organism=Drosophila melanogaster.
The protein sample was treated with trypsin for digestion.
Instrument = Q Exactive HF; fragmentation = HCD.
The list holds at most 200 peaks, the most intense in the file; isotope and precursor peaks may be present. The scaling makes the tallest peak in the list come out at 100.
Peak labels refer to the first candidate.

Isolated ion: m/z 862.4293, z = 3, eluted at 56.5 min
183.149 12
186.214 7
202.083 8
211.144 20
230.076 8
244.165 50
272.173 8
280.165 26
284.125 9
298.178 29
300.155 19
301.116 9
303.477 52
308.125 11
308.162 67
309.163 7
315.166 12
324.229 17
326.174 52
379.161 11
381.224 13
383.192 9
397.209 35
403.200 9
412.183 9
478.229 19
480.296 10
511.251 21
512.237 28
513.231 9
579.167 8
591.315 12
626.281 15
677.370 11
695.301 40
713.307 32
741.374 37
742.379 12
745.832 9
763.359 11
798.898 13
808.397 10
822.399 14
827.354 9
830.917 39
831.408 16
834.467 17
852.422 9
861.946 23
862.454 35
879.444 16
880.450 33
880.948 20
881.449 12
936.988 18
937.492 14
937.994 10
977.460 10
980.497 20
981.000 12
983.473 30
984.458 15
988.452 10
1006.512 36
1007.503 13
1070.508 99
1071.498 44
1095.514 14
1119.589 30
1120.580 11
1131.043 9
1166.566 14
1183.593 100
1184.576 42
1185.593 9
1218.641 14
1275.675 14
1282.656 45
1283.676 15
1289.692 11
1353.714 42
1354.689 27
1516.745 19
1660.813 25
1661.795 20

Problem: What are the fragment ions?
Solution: 244.165 (y2); 381.224 (y3); 480.296 (y4); 741.374 (y7); 983.473 (y9); 1070.508 (y10); 1183.593 (y11); 1282.656 (y12); 1353.714 (y13); 1516.745 (y14); 1660.813 (y16); 830.917 (y16^2+); 880.450 (y17^2+); 936.988 (y18^2+); 980.497 (y19^2+); 326.174 (b3); 397.209 (b4); 512.237 (b5); 626.281 (b6); 713.307 (b7); 852.422 (y8-NH3); 1006.512 (y10-CH4SO); 1119.589 (y11-CH4SO); 1166.566 (y11-NH3); 1289.692 (y13-CH4SO); 822.399 (y16-NH3^2+); 308.162 (b3-H2O); 695.301 (b7-H2O); 808.397 (b8-H2O); 298.178 (a3); 202.083 (internal-NS); 230.076 (internal-DN); 300.155 (internal-IAD); 301.116 (internal-ADN); 308.125 (internal-GSY); 315.166 (internal-NSL); 379.161 (internal-GSYA); 309.163 (b3-H2O 13C); 742.379 (y7 13C); 880.948 (y17^2+ 13C); 881.449 (y17^2+ 13C2); 937.492 (y18^2+ 13C); 937.994 (y18^2+ 13C2); 981.000 (y19^2+ 13C)

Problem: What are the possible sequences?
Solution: (-17.03)-QTIADNSLVGSYAVLSNQGGM(+15.99)VHPK [confident, 99%]